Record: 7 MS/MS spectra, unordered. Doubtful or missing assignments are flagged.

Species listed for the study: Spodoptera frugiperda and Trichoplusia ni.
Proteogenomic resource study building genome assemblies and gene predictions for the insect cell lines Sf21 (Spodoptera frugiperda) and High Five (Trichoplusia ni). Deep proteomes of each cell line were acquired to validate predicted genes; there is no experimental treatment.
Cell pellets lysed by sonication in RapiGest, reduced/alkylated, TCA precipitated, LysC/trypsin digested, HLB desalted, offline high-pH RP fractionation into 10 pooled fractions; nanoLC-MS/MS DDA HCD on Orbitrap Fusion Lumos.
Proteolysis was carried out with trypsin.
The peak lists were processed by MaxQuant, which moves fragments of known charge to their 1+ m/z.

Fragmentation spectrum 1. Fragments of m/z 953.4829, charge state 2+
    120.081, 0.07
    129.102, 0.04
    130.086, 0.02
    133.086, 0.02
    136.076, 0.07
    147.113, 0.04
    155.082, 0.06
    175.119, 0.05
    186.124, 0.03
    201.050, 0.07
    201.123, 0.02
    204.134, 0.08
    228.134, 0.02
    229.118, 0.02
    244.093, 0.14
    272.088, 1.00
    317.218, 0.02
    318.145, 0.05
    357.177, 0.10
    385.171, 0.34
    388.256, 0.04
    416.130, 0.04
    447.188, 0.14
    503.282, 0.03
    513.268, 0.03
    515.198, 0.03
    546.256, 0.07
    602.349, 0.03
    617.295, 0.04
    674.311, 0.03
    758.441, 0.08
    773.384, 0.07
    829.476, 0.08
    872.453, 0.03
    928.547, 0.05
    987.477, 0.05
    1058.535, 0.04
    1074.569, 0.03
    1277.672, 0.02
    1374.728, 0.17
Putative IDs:
- (fo)-DGALFPGYEVAGVVDAIGK (0.90)
Molecular formula: C87H132N20O28
Fragment matches: 147.113 [y1 +K]; 204.134 [y2 +G]; 317.218 [y3 +I]; 388.256 [y4 +A]; 503.282 [y5 +D]; 602.349 [y6 +V]; 758.441 [y8 +GV]; 829.476 [y9 +A]; 928.547 [y10 +V]; 1277.672 [y13 +GYE]; 1374.728 [y14 +P]; 201.050 [b2 +(fo)-DG]; 272.088 [b3 +A]; 385.171 [b4 +L]; 129.102 [y1-H2O]; 130.086 [y1-NH3]; 186.124 [y2-H2O]; 244.093 [a3]; 357.177 [a4]; 155.082 [internal PG]; 201.123 [internal EV-CO]; 228.134 [internal VAG]; 229.118 [internal EV]; 318.145 [internal PGY]; 447.188 [internal PGYE]; 546.256 [internal PGYEV]; 617.295 [internal PGYEVA]; 120.081 [imm F]; 136.076 [imm Y]

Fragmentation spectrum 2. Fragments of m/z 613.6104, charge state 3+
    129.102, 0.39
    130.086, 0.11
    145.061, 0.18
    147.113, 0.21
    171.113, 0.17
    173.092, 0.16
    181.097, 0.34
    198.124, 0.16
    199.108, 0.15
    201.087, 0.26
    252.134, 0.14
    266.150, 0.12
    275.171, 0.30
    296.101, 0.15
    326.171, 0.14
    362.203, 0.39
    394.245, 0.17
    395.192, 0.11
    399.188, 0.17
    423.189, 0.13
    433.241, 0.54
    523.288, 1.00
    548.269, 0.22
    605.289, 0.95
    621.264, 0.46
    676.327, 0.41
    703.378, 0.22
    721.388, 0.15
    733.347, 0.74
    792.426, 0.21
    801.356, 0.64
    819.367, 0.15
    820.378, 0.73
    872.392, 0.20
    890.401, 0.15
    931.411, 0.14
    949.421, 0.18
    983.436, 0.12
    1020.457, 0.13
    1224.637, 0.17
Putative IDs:
- KS(ph)PVEPTAESGAGDASGAK (0.98)
Molecular formula: C72H120N21O33P
Fragment matches: 147.113 [y1 +K]; 275.171 [y3 +GA]; 362.203 [y4 +S]; 433.241 [y5 +A]; 548.269 [y6 +D]; 605.289 [y7 +G]; 676.327 [y8 +A]; 733.347 [y9 +G]; 820.378 [y10 +S]; 949.421 [y11 +E]; 1020.457 [y12 +A]; 296.101 [b2 +KS(ph)]; 621.264 [b5 +PVE]; 819.367 [b7 +PT]; 890.401 [b8 +A]; 129.102 [y1-H2O]; 130.086 [y1-NH3]; 173.092 [y4-NH3^2+]; 931.411 [y11-H2O]; 198.124 [b2-H3PO4]; 394.245 [b4-H3PO4]; 523.288 [b5-H3PO4]; 721.388 [b7-H3PO4]; 801.356 [b7-H2O]; 792.426 [b8-H3PO4]; 872.392 [b8-H2O]; 145.061 [internal SG]; 171.113 [internal PT-CO]; 181.097 [internal PT-H2O]; 199.108 [internal PT]; 201.087 [internal AE]; 326.171 [internal PVE]; 399.188 [internal EPTA]

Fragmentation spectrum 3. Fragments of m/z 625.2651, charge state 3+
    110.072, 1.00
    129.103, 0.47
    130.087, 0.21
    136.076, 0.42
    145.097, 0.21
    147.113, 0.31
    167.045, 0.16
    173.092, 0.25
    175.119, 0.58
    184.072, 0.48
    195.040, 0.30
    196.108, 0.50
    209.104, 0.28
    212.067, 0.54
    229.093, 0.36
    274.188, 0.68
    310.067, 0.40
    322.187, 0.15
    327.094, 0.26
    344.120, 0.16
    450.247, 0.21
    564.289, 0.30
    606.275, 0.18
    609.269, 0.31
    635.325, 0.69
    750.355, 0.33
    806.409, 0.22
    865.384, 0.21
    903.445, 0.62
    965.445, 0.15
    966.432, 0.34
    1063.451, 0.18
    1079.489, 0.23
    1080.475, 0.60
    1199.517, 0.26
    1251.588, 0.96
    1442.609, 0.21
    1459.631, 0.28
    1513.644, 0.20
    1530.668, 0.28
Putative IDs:
- NNDAGNAHNTN(deam)DANQFR (0.90)
- NNDAGNAHN(deam)TNDANQFR (0.05)
Positional isomers that this scan does not fully resolve.
Molecular formula: C73H108N28O31
Fragment matches under the best match: 175.119 [y1 +R]; 322.187 [y2 +F]; 450.247 [y3 +Q]; 564.289 [y4 +N]; 635.325 [y5 +A]; 750.355 [y6 +D]; 865.384 [y7 +N(deam)]; 966.432 [y8 +T]; 1080.475 [y9 +N]; 609.269 [y10^2+ +H]; 1459.631 [y13 +GNA]; 1530.668 [y14 +A]; 229.093 [b2 +NN]; 344.120 [b3 +D]; 1063.451 [y9-NH3]; 1199.517 [y10-H2O]; 1442.609 [y13-NH3]; 1513.644 [y14-NH3]; 212.067 [b2-NH3]; 327.094 [b3-NH3]; 209.104 [internal AH]; 110.072 [imm H]

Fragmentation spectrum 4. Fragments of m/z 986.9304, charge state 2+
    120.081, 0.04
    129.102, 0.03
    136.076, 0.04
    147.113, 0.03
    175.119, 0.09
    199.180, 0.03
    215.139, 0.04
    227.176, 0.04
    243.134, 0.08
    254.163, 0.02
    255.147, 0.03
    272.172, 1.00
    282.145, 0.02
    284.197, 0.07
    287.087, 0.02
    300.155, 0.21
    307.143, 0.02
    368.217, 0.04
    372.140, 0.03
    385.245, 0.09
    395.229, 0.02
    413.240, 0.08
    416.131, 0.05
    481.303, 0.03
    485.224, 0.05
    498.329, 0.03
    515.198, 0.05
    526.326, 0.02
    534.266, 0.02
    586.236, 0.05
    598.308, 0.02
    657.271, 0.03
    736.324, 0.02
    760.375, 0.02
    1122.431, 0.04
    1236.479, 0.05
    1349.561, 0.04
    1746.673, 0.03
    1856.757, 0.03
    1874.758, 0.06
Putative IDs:
- LEGLLLNS(ph)DSDSDFDPR (0.55)
- LEGLLLNSDS(ph)DSDFDPR (0.40)
Positional isomers that this scan does not fully resolve.
Fragment matches under the best match: 175.119 [y1 +R]; 272.172 [y2 +P]; 534.266 [y4 +FD]; 736.324 [y6 +SD]; 243.134 [b2 +LE]; 300.155 [b3 +G]; 413.240 [b4 +L]; 526.326 [b5 +L]; 254.163 [y2-H2O]; 255.147 [y2-NH3]; 1122.431 [y10-H3PO4]; 1236.479 [y11-H3PO4]; 1349.561 [y12-H3PO4]; 282.145 [b3-H2O]; 395.229 [b4-H2O]; 215.139 [a2]; 385.245 [a4]; 498.329 [a5]; 199.180 [internal LL-CO]; 227.176 [internal LL]; 284.197 [internal GLL]; 120.081 [imm F]

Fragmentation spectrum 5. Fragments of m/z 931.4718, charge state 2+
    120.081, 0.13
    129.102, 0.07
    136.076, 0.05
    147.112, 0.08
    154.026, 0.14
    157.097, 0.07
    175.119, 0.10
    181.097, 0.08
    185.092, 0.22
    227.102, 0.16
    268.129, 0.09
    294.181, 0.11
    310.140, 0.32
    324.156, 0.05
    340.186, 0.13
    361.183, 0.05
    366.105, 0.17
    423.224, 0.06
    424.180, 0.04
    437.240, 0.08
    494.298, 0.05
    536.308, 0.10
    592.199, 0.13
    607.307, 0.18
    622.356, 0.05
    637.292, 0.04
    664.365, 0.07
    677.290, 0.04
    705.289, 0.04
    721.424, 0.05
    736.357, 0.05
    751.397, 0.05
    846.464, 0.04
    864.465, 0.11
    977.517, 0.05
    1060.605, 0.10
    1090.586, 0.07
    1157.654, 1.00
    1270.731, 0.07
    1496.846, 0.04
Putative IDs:
- SPT(ph)PELPPEIVQSIFK (0.80)
- S(ph)PTPELPPEIVQSIFK (0.15)
Positional isomers that this scan does not fully resolve.
Fragment matches under the best match: 147.112 [y1 +K]; 294.181 [y2 +F]; 494.298 [y4 +SI]; 622.356 [y5 +Q]; 721.424 [y6 +V]; 1060.605 [y9 +PEI]; 1157.654 [y10 +P]; 1270.731 [y11 +L]; 1496.846 [y13 +PE]; 185.092 [b2 +SP]; 366.105 [b3 +T(ph)]; 592.199 [b5 +PE]; 705.289 [b6 +L]; 129.102 [y1-H2O]; 268.129 [b3-H3PO4]; 607.307 [b6-H3PO4]; 157.097 [a2]; 677.290 [a6]; 227.102 [internal PE]; 324.156 [internal PPE]; 340.186 [internal PEL]; 437.240 [internal PELP]; 536.308 [internal PPEIV]; 664.365 [internal PPEIVQ]; 120.081 [imm F]

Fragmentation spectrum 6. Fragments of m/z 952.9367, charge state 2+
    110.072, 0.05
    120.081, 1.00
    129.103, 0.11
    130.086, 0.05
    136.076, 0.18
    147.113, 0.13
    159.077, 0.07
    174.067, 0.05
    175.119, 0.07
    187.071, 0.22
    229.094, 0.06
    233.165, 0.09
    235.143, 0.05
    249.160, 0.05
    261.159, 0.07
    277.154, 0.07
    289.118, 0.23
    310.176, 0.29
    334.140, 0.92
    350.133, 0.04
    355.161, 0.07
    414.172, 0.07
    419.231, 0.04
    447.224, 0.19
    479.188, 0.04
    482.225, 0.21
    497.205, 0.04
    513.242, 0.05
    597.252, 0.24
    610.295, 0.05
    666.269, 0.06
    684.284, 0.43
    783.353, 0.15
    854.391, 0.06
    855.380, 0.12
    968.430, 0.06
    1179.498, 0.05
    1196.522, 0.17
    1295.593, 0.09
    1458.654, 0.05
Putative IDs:
- DAFIYVNNNAVSN(deam)GDYK (0.99)
Molecular formula: C84H121N21O30
Fragment matches: 147.113 [y1 +K]; 310.176 [y2 +Y]; 482.225 [y4 +GD]; 597.252 [y5 +N(deam)]; 684.284 [y6 +S]; 783.353 [y7 +V]; 854.391 [y8 +A]; 968.430 [y9 +N]; 1196.522 [y11 +NN]; 1295.593 [y12 +V]; 1458.654 [y13 +Y]; 187.071 [b2 +DA]; 334.140 [b3 +F]; 447.224 [b4 +I]; 129.103 [y1-H2O]; 130.086 [y1-NH3]; 666.269 [y6-H2O]; 1179.498 [y11-NH3]; 159.077 [a2]; 419.231 [a4]; 229.094 [internal NN]; 233.165 [internal FI-CO]; 249.160 [internal IY-CO]; 261.159 [internal FI]; 277.154 [internal IY]; 414.172 [internal NNNA]; 120.081 [imm F]; 136.076 [imm Y]

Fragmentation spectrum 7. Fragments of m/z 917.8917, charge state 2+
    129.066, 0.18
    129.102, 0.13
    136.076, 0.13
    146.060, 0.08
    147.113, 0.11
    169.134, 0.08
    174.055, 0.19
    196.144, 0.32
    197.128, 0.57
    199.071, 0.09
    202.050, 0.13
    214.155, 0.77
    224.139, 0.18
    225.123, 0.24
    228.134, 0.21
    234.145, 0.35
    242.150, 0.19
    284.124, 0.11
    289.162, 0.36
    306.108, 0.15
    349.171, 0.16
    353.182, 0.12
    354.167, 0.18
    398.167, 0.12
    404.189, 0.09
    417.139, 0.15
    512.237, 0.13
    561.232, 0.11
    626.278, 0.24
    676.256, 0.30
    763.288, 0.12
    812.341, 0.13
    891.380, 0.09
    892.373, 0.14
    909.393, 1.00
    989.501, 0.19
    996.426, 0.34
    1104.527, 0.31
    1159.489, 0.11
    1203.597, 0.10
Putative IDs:
- QIESW(diox)YSPGENYDSK (0.90)
Molecular formula: C80H111N19O31
Fragment matches: 147.113 [y1 +K]; 234.145 [y2 +S]; 349.171 [y3 +D]; 512.237 [y4 +Y]; 626.278 [y5 +N]; 812.341 [y7 +GE]; 909.393 [y8 +P]; 996.426 [y9 +S]; 1159.489 [y10 +Y]; 242.150 [b2 +QI]; 129.102 [y1-H2O]; 891.380 [y8-H2O]; 892.373 [y8-NH3]; 224.139 [b2-H2O]; 225.123 [b2-NH3]; 353.182 [b3-H2O]; 354.167 [b3-NH3]; 214.155 [a2]; 284.124 [internal PGE]; 306.108 [internal SW(diox)]; 398.167 [internal PGEN]; 561.232 [internal PGENY]; 676.256 [internal PGENYD]; 136.076 [imm Y]